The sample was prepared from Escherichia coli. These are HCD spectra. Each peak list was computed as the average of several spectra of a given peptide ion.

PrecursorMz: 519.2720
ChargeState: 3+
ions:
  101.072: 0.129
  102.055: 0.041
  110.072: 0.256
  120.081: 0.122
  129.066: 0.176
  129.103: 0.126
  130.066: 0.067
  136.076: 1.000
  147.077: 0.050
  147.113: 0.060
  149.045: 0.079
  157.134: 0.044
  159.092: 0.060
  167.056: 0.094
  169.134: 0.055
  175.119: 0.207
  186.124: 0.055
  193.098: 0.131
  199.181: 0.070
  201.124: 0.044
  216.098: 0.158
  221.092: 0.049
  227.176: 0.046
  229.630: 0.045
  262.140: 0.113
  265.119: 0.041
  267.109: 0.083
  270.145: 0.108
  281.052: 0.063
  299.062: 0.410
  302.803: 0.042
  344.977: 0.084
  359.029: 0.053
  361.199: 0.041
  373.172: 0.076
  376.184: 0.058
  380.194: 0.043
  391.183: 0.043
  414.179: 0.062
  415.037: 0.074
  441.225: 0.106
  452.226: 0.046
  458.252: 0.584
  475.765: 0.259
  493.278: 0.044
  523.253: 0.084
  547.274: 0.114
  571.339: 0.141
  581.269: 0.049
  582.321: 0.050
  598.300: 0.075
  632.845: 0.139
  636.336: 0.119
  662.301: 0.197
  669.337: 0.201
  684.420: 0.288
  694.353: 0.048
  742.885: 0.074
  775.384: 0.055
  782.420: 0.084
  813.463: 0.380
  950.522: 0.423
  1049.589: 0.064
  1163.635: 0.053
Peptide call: AGYTNVHELIPWR (secure)
Calculated monoisotopic mass: 1554.7943 Da | Intensity explained: 63% | Bond coverage: 12 of 12 | Residues the ladder does not order: none
Annotated peaks:
101.072	a2
102.055	immonium E
110.072	immonium H
129.066	b2
136.076	immonium Y
159.092	immonium W
175.119	y1
193.098	internal-GY-CO
199.181	internal-LI-CO
216.098	internal-TN
221.092	internal-GY
227.176	internal-LI
229.630	y3^2
265.119	internal-YT
267.109	internal-HE
361.199	y2
380.194	internal-HEL
441.225	y3-NH3
452.226	internal-TNVH
458.252	y3
475.765	y7^2
493.278	internal-HELI
571.339	y4
582.321	y9^2
632.845	y10^2
684.420	y5
742.885	y12^2
813.463	y6
950.522	y7
1049.589	y8
1163.635	y9